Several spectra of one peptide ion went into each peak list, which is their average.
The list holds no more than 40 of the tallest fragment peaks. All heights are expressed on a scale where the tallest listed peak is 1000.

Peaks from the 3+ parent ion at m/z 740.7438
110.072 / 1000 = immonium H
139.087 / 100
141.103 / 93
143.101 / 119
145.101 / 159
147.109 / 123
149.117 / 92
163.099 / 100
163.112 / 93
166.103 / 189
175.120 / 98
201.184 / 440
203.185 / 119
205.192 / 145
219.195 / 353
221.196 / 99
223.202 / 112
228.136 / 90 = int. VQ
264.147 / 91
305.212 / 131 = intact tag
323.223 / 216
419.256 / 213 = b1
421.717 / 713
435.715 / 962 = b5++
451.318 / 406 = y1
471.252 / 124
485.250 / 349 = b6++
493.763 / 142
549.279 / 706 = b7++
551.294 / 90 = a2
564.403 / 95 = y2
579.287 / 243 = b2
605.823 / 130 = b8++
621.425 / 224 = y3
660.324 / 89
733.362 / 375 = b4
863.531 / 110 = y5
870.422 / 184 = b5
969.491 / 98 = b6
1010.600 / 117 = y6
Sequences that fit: {"[iTRAQ8plex]-NC[Carbamidomethyl]PGHVQIFNQGLK[iTRAQ8plex]": 0.99}
Elemental formula: C84[13C]14H158N28[15N]2O26S | Theoretical neutral mass: 2219.2095 Da | Backbone bonds with an ion: 11 of 13 | Taxon: Escherichia coli | Stretches of unproven order: P3-G4, N10-Q11

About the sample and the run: The biological material was derived from Escherichia coli. The data were collected using HCD fragmentation.